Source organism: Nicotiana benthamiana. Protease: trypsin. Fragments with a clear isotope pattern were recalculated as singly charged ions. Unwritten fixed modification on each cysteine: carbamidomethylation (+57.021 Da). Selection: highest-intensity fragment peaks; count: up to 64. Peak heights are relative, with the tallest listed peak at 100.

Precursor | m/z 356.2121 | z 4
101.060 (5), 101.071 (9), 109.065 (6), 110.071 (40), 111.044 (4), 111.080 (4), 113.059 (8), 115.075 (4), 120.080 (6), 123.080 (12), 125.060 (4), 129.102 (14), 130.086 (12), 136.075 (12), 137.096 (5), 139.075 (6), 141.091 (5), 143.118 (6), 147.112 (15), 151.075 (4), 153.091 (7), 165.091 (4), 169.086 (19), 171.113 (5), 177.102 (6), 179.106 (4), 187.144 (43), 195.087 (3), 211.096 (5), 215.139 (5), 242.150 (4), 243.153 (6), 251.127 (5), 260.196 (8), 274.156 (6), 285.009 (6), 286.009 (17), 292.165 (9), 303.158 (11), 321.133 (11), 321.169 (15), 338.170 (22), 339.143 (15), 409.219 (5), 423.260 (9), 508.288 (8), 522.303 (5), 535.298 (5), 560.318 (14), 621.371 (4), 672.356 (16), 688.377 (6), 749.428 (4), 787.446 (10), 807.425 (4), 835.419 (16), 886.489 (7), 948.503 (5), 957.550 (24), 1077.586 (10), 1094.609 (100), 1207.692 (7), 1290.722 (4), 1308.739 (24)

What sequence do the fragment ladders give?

Taking the precursor at m/z 356.2121 with its charge of 4+, we get a neutral mass of 1420.819 Da.

y series, read from the C-terminus, beginning at water plus a proton (19.018):
y1 147.112: +128.094 = K
y2 260.196: +113.084 = L/I
y3 423.260: +163.064 = Y
y4 560.318: +137.058 = H
y5 688.377: +128.059 = Q
y6 787.446: +99.069 = V
y8 957.550: +170.104 = possibly A + V, or G + L/I (order not shown)
y9 1094.609: +137.059 = H
y10 1207.692: +113.083 = L/I
y11 1308.739: +101.047 = T
From the last y ion up to MH+: 113.09 = L/I

Reading from the N-terminal end, the b series starts at a proton (1.007):
b2 215.139: +214.132 = possibly L/I + T (order not shown)
b 522.303: +307.164 = a gap, left open

Across the two ladders, b 522.303 to the complement of y 957.550: 57.02 = G
Across the two ladders, b 522.303 to the complement of y 787.446: 113.08 = L/I

The peptide in the match is LTLHGLVQHYIK, at 1420.819 Da by calculation. These steps cannot tell L from I.

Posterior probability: 99%
Peak annotations:
y1	147.11
y2	260.20
y3	423.26
y4	560.32
y5	688.38
y6	787.45
y8	957.55
y9	1094.61
y10	1207.69
y11	1308.74
b2	215.14
b5	522.30
y1-18	129.10
y1-17	130.09
y9-17	1077.59
y11-18	1290.72
a2	187.14
int GL-28	143.12
int GL	171.11
int HG	195.09
int TLHG	409.22
imm(Q)	101.07
imm(H)	110.07
imm(Y)	136.08